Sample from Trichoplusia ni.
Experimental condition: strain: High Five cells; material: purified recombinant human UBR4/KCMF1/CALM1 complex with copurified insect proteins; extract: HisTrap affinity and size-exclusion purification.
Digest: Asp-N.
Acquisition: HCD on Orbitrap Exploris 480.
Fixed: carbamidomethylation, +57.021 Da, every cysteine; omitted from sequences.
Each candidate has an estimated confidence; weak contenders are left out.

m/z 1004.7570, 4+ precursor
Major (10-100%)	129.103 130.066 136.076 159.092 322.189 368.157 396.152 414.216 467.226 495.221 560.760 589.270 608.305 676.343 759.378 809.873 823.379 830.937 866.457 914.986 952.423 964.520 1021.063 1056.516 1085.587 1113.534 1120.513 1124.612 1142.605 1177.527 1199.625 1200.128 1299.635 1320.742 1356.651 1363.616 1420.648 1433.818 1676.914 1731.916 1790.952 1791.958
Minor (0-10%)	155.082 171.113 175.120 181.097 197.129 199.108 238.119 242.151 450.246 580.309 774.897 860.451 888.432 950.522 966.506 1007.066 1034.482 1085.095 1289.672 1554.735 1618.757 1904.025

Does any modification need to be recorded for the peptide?
Yes, this peptide has acetylation on the N-terminus and oxidation on M30.

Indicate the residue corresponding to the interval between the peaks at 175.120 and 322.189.
A residue mass of 147.068, that of phenylalanine (F), matches the observed gap of 147.069.

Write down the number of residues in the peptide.
The peptide has 35 residues.

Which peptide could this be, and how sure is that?
[+42.0106]-SEHVLPAEEPIRFIAPVIQDNPTGWGPAEM[+15.9949]PEQFR - very likely, 90%

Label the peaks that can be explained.
495.221 is b4, 608.305 is b5, 396.152 is b3, 1177.527 is y10, 676.343 is y5, 866.457 is b15^2+, 1120.513 is y9, 964.520 is b17^2+, 1113.534 is b10-18, 1200.128 is b21^2+ M+1, 159.092 is immonium W, 809.873 is y14^2+, 560.760 is y9^2+, 1199.625 is b21^2+, 1021.063 is b18^2+, 1056.516 is y9-64, 589.270 is y10^2+, 823.379 is y6, 830.937 is b14^2+, 1731.916 is b15, 467.226 is a4, 952.423 is y7, 1363.616 is y11, 1142.605 is b20^2+, 368.157 is a3, 1420.648 is y12, 914.986 is b16^2+, 1299.635 is y23-18^2+, 322.189 is y2, 759.378 is y6-64, 1034.482 is b9, 1085.095 is b19^2+, 155.082 is int. GP, 450.246 is y3, 181.097 is int. PT-18, 199.108 is int. PT, 1289.672 is b23-18^2+, 242.151 is int. IQ, 171.113 is int. PT-28, 175.120 is y1, 1554.735 is y14-64, 197.129 is int. PV, 580.309 is a5

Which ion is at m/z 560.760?
The peak at m/z 560.760 is the ion y9^2+, which here means the last 9 residues (PAEMPEQFR), charge 2+.

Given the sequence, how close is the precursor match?
Theoretical m/z = 1004.7466, thus error = +10.3 ppm.

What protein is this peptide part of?
Eukaryotic translation initiation factor 3 subunit D (LOC113492047, A0A7E5VA16), residues 2 to 36.

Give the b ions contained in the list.
b3, b4, b5, b9, b14, b15, b16, b17, b18, b19, b20 and b21.